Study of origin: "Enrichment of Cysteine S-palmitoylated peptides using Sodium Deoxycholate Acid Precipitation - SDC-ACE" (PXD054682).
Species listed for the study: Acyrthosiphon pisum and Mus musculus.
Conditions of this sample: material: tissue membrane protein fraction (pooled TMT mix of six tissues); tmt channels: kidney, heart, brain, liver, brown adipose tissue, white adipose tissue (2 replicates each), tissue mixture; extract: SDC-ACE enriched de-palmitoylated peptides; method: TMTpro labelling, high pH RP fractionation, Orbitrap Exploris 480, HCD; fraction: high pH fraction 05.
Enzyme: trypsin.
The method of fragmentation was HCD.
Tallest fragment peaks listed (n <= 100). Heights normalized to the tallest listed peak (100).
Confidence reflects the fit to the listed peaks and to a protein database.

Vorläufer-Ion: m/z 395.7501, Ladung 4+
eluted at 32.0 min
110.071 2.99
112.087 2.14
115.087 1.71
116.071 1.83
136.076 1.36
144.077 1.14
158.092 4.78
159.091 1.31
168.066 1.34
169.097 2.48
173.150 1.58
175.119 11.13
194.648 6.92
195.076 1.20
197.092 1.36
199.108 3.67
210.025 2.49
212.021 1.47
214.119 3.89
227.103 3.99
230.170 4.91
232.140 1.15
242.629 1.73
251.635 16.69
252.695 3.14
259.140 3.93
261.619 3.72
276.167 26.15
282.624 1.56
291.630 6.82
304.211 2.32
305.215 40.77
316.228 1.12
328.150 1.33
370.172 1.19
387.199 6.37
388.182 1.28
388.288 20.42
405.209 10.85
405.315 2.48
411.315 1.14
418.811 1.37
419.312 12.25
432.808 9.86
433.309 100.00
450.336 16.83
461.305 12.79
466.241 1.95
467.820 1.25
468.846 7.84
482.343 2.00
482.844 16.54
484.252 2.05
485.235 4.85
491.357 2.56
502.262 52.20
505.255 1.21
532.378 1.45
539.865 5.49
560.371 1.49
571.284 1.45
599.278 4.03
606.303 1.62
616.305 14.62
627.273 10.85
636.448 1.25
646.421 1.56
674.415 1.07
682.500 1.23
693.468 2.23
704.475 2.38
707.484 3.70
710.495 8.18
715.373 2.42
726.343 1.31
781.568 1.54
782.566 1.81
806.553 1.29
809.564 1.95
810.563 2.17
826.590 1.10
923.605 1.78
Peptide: [+304.2071]-KK[+304.2071]VNPETR (90%); else K[+304.2071]K[+304.2071]VNPETR (5%)
Mods: a TMTpro tag on the N-terminus and a TMTpro tag on K2
Monoisotopic mass: 1578.9703 Da
Precursor mass error: +0.6 ppm
Intensity explained: 64%
Bonds covered: 7 of 7
Measured neutral mass: 1578.971 Da
Fragment ions for the first candidate:
112.087: imm(R-17)
158.092: y_1-17
175.119: y_1
199.108: int(PE-28)
214.119: int(VN)
227.103: int(PE)
242.629: y_4-18(2+)
251.635: y_4(2+)
259.140: y_2-17
276.167: y_2
305.215: cleaved tag
328.150: int(PET)
387.199: y_3-18
388.182: y_3-17
405.209: y_3
405.315: a_1
433.309: b_1
482.844: b_3(2+)
484.252: y_4-18
485.235: y_4-17
502.262: y_4
532.378: int(K[+304.2071]V)
539.865: b_4(2+)
599.278: y_5-17
616.305: y_5
646.421: int(K[+304.2071]VN)
715.373: y_6